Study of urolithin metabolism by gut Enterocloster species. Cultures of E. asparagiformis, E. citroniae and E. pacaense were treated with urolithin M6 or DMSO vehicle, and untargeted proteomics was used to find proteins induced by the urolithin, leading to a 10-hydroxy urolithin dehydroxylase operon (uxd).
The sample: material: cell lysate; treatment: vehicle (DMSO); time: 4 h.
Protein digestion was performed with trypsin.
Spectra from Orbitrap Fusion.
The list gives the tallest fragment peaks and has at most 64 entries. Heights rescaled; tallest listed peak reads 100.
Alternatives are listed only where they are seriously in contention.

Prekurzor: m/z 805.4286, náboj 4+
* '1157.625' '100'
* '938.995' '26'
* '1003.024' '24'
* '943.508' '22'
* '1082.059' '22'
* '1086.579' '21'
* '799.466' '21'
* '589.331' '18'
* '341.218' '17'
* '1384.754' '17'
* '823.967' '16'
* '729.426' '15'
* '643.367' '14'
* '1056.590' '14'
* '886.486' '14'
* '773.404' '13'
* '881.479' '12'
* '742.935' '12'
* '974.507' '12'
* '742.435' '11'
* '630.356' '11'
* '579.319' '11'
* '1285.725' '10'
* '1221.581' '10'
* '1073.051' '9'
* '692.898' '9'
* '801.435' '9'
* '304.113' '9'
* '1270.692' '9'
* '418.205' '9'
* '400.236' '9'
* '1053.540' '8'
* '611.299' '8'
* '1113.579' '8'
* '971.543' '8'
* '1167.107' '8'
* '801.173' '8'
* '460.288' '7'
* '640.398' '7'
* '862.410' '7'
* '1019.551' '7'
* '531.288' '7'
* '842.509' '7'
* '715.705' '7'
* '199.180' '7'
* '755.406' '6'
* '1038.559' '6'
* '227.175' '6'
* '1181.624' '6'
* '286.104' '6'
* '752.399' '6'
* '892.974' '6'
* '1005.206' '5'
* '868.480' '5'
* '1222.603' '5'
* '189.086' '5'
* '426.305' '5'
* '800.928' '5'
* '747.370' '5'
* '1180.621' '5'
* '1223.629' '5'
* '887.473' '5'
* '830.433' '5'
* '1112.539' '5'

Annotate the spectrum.
y4 (460.288) | y5 +E (589.331) | y7 +PL (799.466) | y7²⁺ (400.236) | y10 +PFN (1157.625) | y10²⁺ (579.319) | y11 +K (1285.725) | y11²⁺ (643.367) | y12²⁺ +V (692.898) | y13²⁺ +V (742.435) | y14²⁺ +Y (823.967) | y15²⁺ +D (881.479) | y16²⁺ +D (938.995) | y17²⁺ +A (974.507) | y18²⁺ +G (1003.024) | y19²⁺ +T (1053.540) | y20²⁺ +G (1082.059) | y22²⁺ +GL (1167.107) | b2 +ST (189.086) | b3 +D (304.113) | b7 (773.404) | b8 +L (886.486) | b9 +G (943.508) | b10 +L (1056.590) | y20-H2O²⁺ (1073.051) | b3-H2O (286.104) | b8-H2O (868.480) | parent-H2O⁴⁺ (800.928) | parent-NH3⁴⁺ (801.173) | y13²⁺ 13C (742.935)

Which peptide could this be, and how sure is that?
STDLDKILGLGTGADDYVVKPFNPLELTAR
Est. probability: 0.99
Also possible: n/a
Likely also present: ILNIADEIVVIADGR (2+, m/z 805.96): b2 (227.175) | b3 (341.218) | y4 (418.205) | y5 (531.288) | y6 (630.356) | y7 (729.426) | y8 (842.509) | y10 (1086.579) | y12 (1270.692)